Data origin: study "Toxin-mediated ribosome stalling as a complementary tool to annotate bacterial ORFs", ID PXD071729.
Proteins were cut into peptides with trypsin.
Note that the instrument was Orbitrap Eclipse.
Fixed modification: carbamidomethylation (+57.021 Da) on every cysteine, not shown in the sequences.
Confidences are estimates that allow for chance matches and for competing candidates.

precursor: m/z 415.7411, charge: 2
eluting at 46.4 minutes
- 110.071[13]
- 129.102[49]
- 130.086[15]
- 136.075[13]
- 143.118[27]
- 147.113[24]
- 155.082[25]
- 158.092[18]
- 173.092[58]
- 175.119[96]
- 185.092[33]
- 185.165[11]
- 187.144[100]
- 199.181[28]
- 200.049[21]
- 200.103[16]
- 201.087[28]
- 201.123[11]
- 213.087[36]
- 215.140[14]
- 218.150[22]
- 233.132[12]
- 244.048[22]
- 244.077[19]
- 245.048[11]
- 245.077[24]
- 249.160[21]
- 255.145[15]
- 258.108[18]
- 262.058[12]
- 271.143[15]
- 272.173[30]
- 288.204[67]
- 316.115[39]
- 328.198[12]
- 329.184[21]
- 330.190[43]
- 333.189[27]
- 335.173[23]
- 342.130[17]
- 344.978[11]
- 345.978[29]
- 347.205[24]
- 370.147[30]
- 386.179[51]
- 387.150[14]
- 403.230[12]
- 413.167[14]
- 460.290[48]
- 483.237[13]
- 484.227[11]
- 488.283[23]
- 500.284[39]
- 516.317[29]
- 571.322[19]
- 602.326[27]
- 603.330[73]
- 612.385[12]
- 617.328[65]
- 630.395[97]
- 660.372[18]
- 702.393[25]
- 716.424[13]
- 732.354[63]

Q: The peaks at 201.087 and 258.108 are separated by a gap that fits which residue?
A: The observed gap, 57.021, agrees with the residue mass of glycine (G), 57.021.

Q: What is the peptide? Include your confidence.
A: AEGLLTAR
Probability correct: 0.99

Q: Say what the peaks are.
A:
- 630.395: y6
- 175.119: y1
- 173.092: a2
- 460.290: y4
- 201.087: b2
- 347.205: y3
- 158.092: y1-NH3
- 258.108: b3
- 612.385: y6-H2O